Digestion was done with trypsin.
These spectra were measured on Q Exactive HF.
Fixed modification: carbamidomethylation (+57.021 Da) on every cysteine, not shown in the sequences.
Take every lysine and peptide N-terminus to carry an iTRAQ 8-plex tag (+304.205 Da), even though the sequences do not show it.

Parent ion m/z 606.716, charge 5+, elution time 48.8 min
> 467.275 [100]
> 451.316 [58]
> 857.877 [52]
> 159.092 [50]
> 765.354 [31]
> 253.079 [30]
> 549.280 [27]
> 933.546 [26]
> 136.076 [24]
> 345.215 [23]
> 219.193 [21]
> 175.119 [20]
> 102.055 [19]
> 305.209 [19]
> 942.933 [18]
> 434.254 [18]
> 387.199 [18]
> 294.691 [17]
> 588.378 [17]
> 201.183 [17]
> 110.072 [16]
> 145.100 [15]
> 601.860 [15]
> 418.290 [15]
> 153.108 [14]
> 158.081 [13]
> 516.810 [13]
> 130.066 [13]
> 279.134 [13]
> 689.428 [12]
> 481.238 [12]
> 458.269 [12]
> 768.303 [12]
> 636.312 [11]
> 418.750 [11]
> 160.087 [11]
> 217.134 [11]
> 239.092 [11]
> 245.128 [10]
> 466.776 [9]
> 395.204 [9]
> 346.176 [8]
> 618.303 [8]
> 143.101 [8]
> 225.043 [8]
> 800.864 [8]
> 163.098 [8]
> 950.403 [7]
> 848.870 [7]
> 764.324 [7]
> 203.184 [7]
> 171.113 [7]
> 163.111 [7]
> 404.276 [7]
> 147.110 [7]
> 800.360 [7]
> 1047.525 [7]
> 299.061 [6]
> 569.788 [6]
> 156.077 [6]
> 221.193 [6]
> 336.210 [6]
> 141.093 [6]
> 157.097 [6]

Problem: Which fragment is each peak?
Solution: 451.316 y1 | 588.378 y2 | 294.691 y2 2+ | 689.428 y3 | 345.215 y3 2+ | 418.750 y4 2+ | 933.546 y5 | 467.275 y5 2+ | 516.810 y6 2+ | 601.860 y8 2+ | 434.254 b1 | 549.280 b2 | 636.312 b3 | 765.354 b4 | 800.360 b10 2+ | 857.877 b11 2+ | 942.933 b13 2+ | 336.210 y3-H2O 2+ | 458.269 y5-H2O 2+ | 618.303 b3-H2O | 848.870 b11-H2O 2+ | 171.113 internal IG | 217.134 internal PF-CO | 245.128 internal PF | 346.176 internal PFT | 102.055 immonium E | 110.072 immonium H | 136.076 immonium Y | 159.092 immonium W | 305.209 tag ion | 800.864 b10 2+ 13C

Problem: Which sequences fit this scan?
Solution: EDSEWVDRYDDIGLVPFTHK
Confidence: almost certain

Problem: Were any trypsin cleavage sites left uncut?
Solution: 1: after R8.

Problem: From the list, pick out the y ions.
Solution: y1, y2, y3, y4, y5, y6 and y8.

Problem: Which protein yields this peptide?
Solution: chitinase (B5B0D3), residues 337 to 356; number of other genes with the same peptide: 1.